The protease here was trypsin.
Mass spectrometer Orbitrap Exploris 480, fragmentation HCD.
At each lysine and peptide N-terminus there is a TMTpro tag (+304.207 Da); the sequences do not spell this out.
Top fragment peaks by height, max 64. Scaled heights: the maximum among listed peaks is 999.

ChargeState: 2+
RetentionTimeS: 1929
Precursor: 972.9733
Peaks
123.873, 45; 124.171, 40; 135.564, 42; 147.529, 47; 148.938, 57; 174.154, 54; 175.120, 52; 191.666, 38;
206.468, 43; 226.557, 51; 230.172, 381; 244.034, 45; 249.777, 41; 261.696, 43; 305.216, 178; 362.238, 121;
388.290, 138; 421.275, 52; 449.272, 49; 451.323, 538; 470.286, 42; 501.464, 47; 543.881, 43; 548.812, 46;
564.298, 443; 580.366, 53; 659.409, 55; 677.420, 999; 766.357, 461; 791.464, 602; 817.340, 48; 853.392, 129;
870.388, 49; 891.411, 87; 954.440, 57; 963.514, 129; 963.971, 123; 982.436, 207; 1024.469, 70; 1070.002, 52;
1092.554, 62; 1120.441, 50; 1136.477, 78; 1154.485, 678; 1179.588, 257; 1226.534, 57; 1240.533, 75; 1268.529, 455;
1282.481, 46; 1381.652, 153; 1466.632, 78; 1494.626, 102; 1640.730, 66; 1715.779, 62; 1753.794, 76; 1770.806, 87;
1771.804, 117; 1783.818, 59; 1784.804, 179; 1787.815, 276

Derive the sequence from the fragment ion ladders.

Precursor record: m/z 972.9733 | charge 2+ | neutral mass 1943.932 Da.

Stepping through the y ions from the C-terminus, beginning from water plus a proton (19.018):
y1 451.323: +432.305 = K(+304.21)
y2 580.366: +129.043 = E
y3 677.420: +97.054 = P
y4 791.464: +114.044 = N
y6 963.514: +172.050 = a gap (could be D + G, in either order)
y7 1092.554: +129.040 = E
y8 1179.588: +87.034 = S
y10 1381.652: +202.064 = a gap (could be A + M, or C + V, or D + S, in either order)
Difference between MH+ and the last y ion: 563.29 = a gap (could be M + Q, after taking off the terminal +304.21, in either order)

b series, N-terminal residue first, counted from a proton (1.007):
b1 362.238: +361.231 = G with the terminal +304.21
b2 449.272: +87.034 = S
b3 564.298: +115.026 = D
b5 766.357: +202.059 = a gap (could be A + M, or C + V, or D + S, in either order)
b6 853.392: +87.035 = S
b7 982.436: +129.044 = E
b9 1154.485: +172.049 = a gap (could be D + G, in either order)
b10 1268.529: +114.044 = N
b12 1494.626: +226.097 = a gap (could be E + P, in either order)
From the last b ion up to MH+ less water: 432.30 = K(+304.21)

Putting the steps together: GSD<gap 202.059>SE<gap 172.049>NPEK. This is not a full sequence.

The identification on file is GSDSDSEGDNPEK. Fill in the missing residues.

SD weighs 202.059, for the gap of 202.059.
GD weighs 172.048, for the gap of 172.049.
Its calculated mass is 1943.921 Da, and the precursor gives 1943.932.

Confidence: 99%
Peak annotations: 305.216 tag ion; 362.238 b1; 421.275 a2; 449.272 b2; 451.323 y1; 564.298 b3; 580.366 y2; 659.409 y3-H2O; 677.420 y3; 766.357 b5; 791.464 y4; 853.392 b6; 954.440 a7; 963.514 y6; 963.971 p-H2O^2; 982.436 b7; 1092.554 y7; 1136.477 b9-H2O; 1154.485 b9; 1179.588 y8; 1240.533 a10; 1268.529 b10; 1381.652 y10; 1466.632 a12; 1494.626 b12